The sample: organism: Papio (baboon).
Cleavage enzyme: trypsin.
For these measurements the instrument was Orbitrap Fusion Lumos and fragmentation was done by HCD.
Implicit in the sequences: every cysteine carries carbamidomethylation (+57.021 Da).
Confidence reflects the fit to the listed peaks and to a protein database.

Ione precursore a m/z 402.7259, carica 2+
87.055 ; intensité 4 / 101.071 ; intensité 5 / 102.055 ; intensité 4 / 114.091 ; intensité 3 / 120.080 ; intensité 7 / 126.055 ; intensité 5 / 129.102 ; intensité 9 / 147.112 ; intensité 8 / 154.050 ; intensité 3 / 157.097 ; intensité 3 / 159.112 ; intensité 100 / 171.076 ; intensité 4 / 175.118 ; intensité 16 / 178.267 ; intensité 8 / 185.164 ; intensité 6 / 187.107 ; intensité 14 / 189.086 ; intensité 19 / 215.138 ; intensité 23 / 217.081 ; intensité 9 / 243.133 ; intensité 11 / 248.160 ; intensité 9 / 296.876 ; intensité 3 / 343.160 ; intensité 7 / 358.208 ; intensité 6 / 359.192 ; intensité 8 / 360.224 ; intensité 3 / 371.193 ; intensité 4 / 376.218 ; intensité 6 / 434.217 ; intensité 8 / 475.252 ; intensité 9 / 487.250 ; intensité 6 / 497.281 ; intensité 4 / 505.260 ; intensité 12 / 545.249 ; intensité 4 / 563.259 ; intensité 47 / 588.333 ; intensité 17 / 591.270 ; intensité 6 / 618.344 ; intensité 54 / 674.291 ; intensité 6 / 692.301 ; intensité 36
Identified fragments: 147.112 y1 +K | 248.160 y2 +T | 376.218 y3 +Q | 505.260 y4 +E | 618.344 y5 +L | 187.107 b2 +SV | 129.102 y1-18 | 358.208 y3-18 | 359.192 y3-17 | 487.250 y4-18 | 159.112 a2 | 215.138 internal LE-28 | 243.133 internal LE | 371.193 internal LEQ | 101.071 imm(Q) | 102.055 imm(E)
Leading candidate: SVLEQTK
Chance of being right: 0.99
Modified residues: none
Mass error: -2.0 ppm
Share of listed intensity explained: 54%
Bond coverage: 5 of 6
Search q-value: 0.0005
Protein: Heat shock 70 kDa protein 4 (HSPA4, A0A2I3MR44)
Residues: 323-329
Order not shown by the fragments: S1-V2